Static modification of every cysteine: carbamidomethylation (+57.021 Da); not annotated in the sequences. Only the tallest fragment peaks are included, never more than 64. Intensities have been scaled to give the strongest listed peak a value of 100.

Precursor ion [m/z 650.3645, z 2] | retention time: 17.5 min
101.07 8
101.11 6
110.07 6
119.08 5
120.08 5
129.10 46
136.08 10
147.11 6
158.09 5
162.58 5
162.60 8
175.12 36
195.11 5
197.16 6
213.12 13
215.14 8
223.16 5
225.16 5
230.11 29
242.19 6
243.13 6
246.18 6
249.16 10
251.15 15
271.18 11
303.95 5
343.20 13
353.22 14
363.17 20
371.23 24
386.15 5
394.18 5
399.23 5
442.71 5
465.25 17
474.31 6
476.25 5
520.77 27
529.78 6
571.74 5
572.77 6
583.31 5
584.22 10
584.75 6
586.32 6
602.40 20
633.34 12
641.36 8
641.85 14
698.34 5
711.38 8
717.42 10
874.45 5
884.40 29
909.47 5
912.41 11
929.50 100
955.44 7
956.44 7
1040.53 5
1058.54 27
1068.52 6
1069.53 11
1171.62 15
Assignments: y1 175.12, y4 474.31, y5 602.40, y6 717.42, y8 929.50, y8^2 465.25, y9 1058.54, y9^2 529.78, y10 1171.62, y10^2 586.32, b2 242.19, b3 371.23, b5 583.31, b6 698.34, y1-NH3 158.09, y9-H2O 1040.53, y9-H2O^2 520.77, b2-NH3 225.16, b3-H2O 353.22, a1 101.11, parent-H2O^2 641.36, parent-NH3^2 641.85, int LE-CO 215.14, int LE 243.13, int DKV 343.20
Top hit: KLEPN[Deamidated]DKVVTR, probability 0.98
Modifications: deamidation on N5; Formula: C56H98N16O19; Monoisotopic mass: 1298.7194 Da; Precursor mass error: -3.8 ppm; Explained intensity: 51%; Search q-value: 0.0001; Source protein: Titin (Ttn, A2ASS6); Species: Mus musculus; Residues whose order the peaks leave open: P4-N5, V8-T10

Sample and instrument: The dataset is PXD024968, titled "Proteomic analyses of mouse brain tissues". Sample species: Mus musculus. The peptides come from proteins digested with trypsin. Instrument: Q Exactive HF (fragmentation by HCD).